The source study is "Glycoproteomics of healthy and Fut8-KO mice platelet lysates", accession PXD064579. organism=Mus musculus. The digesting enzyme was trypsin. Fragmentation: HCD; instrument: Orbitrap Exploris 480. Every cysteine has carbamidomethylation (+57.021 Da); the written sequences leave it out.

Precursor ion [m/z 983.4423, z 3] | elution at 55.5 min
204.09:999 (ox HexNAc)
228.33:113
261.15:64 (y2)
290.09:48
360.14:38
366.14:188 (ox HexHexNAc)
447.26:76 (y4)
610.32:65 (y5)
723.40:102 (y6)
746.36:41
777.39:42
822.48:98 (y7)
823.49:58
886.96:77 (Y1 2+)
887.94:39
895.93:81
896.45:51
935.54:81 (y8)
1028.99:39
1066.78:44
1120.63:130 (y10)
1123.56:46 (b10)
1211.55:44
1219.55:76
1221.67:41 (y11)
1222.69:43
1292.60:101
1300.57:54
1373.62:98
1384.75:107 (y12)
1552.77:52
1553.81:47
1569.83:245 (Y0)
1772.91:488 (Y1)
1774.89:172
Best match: AN[+1378.4757]YTGQIVLYSVNK
Confidence: strong, 90%
Modified residues: an N-glycan of composition HexNAc2Hex6 on N2
Chemical formula: C123H198N20O62
Precursor mass error: +3.2 ppm
Bonds covered: 9 of 13